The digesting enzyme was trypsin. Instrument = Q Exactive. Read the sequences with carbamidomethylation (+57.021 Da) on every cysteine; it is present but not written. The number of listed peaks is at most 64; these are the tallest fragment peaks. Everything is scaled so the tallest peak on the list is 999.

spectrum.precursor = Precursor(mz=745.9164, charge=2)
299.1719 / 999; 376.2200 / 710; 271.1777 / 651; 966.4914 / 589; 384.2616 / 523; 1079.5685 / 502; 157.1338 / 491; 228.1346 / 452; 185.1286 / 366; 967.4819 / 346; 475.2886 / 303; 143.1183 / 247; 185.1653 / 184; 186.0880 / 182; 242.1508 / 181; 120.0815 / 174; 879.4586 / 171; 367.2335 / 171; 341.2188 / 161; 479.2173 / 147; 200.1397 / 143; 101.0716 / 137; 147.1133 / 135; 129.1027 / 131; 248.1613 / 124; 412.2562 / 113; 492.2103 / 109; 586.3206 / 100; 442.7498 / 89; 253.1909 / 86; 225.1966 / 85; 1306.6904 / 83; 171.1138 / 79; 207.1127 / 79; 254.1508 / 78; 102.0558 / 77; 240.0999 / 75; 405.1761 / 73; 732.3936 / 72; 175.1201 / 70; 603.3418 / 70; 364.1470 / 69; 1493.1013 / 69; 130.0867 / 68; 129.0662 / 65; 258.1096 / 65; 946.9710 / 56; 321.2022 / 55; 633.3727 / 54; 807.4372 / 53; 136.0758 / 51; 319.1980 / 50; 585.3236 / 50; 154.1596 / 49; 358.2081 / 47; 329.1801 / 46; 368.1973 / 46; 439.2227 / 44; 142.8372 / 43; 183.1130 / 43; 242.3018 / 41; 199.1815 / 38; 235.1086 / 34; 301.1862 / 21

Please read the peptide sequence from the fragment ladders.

Charge 2+ and m/z 745.9164 put the neutral mass of the precursor at 1489.818 Da.

Series: y; read from: C-terminus; start: water plus a proton (19.018):
y1 147.1133: +128.0955 = K
y2 248.1613: +101.0480 = T
y3 319.1980: +71.0367 = A
y4 376.2200: +57.0220 = G
y5 475.2886: +99.0686 = V
y6 603.3418: +128.0532 = Q
y7 732.3936: +129.0518 = E
y8 879.4586: +147.0650 = F
y9 966.4914: +87.0328 = S
y10 1079.5685: +113.0771 = L/I
Mass difference, last y ion to MH+: 411.26 = residues left unassigned

The b series is read from the N-terminus and starts from a proton (1.007):
b2 185.1286: +184.1213 = a gap that may be A + L/I (this step gives no order)
b3 242.1508: +57.0222 = G
b4 299.1719: +57.0211 = G
b5 412.2562: +113.0843 = L/I

What the steps support is [184.1213 Da]GGLLSFEQVGATK; they leave the rest open. Leu and Ile weigh the same, so both are written L.

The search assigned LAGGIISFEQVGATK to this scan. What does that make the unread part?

184.1213 = LA (calculated 184.121)
Calculated mass 1489.814 Da; observed 1489.818 Da.

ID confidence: very strong, 99%
Peak annotations:
mz,ion
299.17,b4+
376.22,y4+
271.18,a4+
966.49,y9+
384.26,a5+
1079.57,y10+
157.13,a2+
228.13,internal-QV
185.13,b2+
475.29,y5+
143.12,internal-GI-CO
186.09,internal-AGG
242.15,b3+
120.08,imm F
879.46,y8+
341.22,internal-GGII
200.14,internal-QV-CO
101.07,imm Q
147.11,y1+
129.10,y1-H2O+
248.16,y2+
412.26,b5+
492.21,internal-SFEQ
586.32,y6-NH3+
171.11,internal-GI
207.11,internal-SF-CO
102.06,imm E
240.10,internal-EQ-H2O
405.18,internal-FEQ
732.39,y7+
603.34,y6+
130.09,y1-NH3+
129.07,internal-AG
258.11,internal-EQ
319.20,y3+
358.21,y4-H2O+
329.18,internal-VGAT
235.11,internal-SF
301.19,y3-H2O+